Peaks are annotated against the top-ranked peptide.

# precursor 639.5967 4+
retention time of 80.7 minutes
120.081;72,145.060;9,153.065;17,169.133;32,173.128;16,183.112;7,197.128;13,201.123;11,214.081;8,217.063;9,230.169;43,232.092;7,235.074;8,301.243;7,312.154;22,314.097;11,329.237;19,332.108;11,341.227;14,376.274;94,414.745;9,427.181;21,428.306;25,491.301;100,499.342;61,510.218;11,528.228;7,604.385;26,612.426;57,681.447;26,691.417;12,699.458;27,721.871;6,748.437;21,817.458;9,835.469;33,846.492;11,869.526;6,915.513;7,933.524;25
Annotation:
| m/z | ion |
|---|---|
| 376.274 | y1 +K[TMT6plex] |
| 491.301 | y2 +D |
| 604.385 | y3 +L |
| 691.417 | y4 +S |
| 748.437 | y5 +G |
| 835.469 | y6 +S |
| 329.237 | b1 +[TMT6plex]-V |
| 428.306 | b2 +V |
| 499.342 | b3 +A |
| 612.426 | b4 +L |
| 699.458 | b5 +S |
| 846.492 | b6 +M[Oxidation] |
| 933.524 | b7 +S |
| 817.458 | y6-H2O |
| 681.447 | b5-H2O |
| 869.526 | b7-CH4SO |
| 915.513 | b7-H2O |
| 301.243 | a1 |
| 145.060 | int. SG |
| 169.133 | int. PV-CO |
| 173.128 | int. LS-CO |
| 183.112 | int. LS-H2O |
| 197.128 | int. PV |
| 201.123 | int. LS |
| 214.081 | int. SGS-H2O |
| 217.063 | int. SM[Oxidation]-H2O |
| 232.092 | int. SGS |
| 235.074 | int. SM[Oxidation] |
| 312.154 | int. PVD |
| 314.097 | int. DDT-H2O |
| 332.108 | int. DDT |
| 427.181 | int. PVDD |
| 528.228 | int. PVDDT |
| 120.081 | F immonium |
| 230.169 | cleaved tag |
First choice: [TMT6plex]-VVALSM[Oxidation]SPVDDTFISGSLDK[TMT6plex]
Probability: 99%
Not ruled out: n/a
Chemical formula: C107[13C]8H189N23[15N]2O37S; Calculated monoisotopic mass: 2554.3606 Da; Mass error: -1.1 ppm; Bond coverage: 13 of 19; Source protein: WD repeat-containing protein 82 (Wdr82, Q8BFQ4); Position in protein: 110-129

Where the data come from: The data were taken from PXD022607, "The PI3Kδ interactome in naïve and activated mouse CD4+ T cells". The sample derives from Mus musculus. The sample: material: CD4+ T cell blasts; extract: streptavidin affinity purification; mixed: p110δ-AviTag vs control pull-down, unstimulated vs TCR-stimulated. For digestion, trypsin was used. Peptides were fragmented with HCD and the spectra were recorded on Q Exactive Plus.